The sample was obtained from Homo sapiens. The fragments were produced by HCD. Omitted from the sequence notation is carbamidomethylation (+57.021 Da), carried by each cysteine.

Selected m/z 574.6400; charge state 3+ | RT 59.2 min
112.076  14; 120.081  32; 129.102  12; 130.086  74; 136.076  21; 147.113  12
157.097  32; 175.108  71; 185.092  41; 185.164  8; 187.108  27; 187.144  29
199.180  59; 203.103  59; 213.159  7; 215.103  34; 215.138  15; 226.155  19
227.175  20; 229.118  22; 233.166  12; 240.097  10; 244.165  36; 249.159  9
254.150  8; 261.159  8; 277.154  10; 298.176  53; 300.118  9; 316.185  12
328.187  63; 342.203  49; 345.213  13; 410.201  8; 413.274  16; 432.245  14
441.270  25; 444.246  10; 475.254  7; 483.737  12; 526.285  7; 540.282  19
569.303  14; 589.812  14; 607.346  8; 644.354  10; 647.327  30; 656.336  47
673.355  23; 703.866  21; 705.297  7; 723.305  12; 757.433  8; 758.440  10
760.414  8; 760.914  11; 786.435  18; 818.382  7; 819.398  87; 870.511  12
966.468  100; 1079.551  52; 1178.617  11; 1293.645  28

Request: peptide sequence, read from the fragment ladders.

The precursor m/z of 574.6400 at charge 3+ translates to a neutral mass of 1720.898 Da.

y ladder as read from the C-terminus, with water plus a proton (19.018) as the base:
y1 147.113: +128.095 = K
y2 244.165: +97.052 = P
y3 345.213: +101.048 = T
y4 432.245: +87.032 = S
y5 569.303: +137.058 = H
y6 656.336: +87.033 = S
y7 819.398: +163.062 = Y
y8 966.468: +147.070 = F
y9 1079.551: +113.083 = L/I
y10 1178.617: +99.066 = V
y11 1293.645: +115.028 = D
MH+ minus the last y ion: 428.26 = an unresolved gap

We read the b series from the N-terminus, starting from a proton (1.007):
b2 203.103: +202.096 = maybe A + M, or T + T; order not shown
b3 316.185: +113.082 = L/I

The complement of y 1293.645 lies 113.08 from b 316.185: L/I

Combined: <gap 202.096>LLDVLFYSHSTPK. These steps give only the mass of each gap. Mass does not tell L from I, so L stands for either.

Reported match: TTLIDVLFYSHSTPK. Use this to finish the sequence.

TT accounts for the 202.096 gap (calc. 202.095).
The whole peptide comes to 1720.904 Da, against 1720.898 measured.

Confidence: 99%
Ion assignments:
- y1, 147.113
- y2, 244.165
- y3, 345.213
- y4, 432.245
- y5, 569.303
- y6, 656.336
- y7, 819.398
- y7 2+, 410.201
- y8, 966.468
- y8 2+, 483.737
- y9, 1079.551
- y9 2+, 540.282
- y10, 1178.617
- y10 2+, 589.812
- y11, 1293.645
- y11 2+, 647.327
- y12 2+, 703.866
- y13 2+, 760.414
- b2, 203.103
- b3, 316.185
- y1-H2O, 129.102
- y1-NH3, 130.086
- y2-H2O, 226.155
- y3-NH3, 328.187
- b2-H2O, 185.092
- b3-H2O, 298.176
- b5-H2O, 526.285
- a2, 175.108
- int VL-CO, 185.164
- int DV-CO, 187.108
- int TL-CO, 187.144
- int LI-CO, 199.180
- int VL, 213.159
- int DV, 215.103
- int TL, 215.138
- int LI, 227.175
- int ID, 229.118
- int LF-CO, 233.166
- int LF, 261.159
- int LID, 342.203
- int LIDV, 441.270
- int DVLF, 475.254
- immonium F, 120.081
- immonium Y, 136.076
- y13 2+ iso1, 760.914